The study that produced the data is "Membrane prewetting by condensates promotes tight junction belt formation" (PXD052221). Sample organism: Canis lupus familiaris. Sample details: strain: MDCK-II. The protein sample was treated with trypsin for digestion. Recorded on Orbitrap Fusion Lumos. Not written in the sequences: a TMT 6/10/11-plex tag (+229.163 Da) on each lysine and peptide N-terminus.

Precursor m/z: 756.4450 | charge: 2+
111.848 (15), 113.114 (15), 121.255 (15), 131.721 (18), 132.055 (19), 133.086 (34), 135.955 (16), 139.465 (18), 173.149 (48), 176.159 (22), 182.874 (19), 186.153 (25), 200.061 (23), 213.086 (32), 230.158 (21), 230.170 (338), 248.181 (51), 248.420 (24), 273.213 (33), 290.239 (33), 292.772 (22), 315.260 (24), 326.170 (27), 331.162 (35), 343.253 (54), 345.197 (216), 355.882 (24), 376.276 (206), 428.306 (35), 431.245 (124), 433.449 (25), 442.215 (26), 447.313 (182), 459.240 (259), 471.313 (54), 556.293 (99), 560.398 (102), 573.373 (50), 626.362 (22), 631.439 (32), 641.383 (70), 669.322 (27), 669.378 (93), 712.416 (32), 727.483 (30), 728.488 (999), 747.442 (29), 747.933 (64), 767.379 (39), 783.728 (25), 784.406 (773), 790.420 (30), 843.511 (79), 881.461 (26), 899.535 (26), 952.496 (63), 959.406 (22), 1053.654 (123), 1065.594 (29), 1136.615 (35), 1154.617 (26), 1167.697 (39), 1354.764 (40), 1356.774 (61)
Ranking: {"DNPLDPALAK": "99%"}
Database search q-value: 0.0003; Neutral mass: 1510.875 Da
Assignments: 728.488: y5 | 784.406: b5 | 230.170: tag ion | 459.240: b2 | 345.197: b1 | 376.276: y1 | 447.313: y2 | 431.245: a2 | 1053.654: y8 | 560.398: y3 | 556.293: b3 | 669.378: b4 | 843.511: y6 | 641.383: a4 | 747.933: prec-NH3 2+ | 952.496: b7 | 767.379: b5-NH3 | 1167.697: y9 | 1136.615: b9 | 631.439: y4 | 213.086: internal-DP | 747.442: prec-H2O 2+ | 326.170: internal-PLD | 442.215: b2-NH3 | 881.461: b6